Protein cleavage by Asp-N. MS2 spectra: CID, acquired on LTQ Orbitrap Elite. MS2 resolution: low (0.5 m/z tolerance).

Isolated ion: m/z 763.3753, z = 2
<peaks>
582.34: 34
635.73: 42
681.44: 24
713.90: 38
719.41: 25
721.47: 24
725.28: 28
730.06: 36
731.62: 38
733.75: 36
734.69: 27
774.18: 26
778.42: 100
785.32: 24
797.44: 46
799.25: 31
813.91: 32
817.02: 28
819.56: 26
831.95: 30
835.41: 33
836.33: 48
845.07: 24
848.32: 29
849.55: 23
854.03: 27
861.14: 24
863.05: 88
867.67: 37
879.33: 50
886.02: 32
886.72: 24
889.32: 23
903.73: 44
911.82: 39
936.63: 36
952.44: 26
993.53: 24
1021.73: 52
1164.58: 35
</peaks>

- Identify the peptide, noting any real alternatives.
    DM[Oxidation]VGNNTPVFFLR (99%)

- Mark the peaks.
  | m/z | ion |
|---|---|
| 582.34 | y4 |
| 681.44 | y5 |
| 778.42 | y6 |
| 879.33 | y7 |
| 993.53 | y8 |
| 1164.58 | y10 |

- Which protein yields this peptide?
  Catalase (cta1, P55306), residues 129 to 141.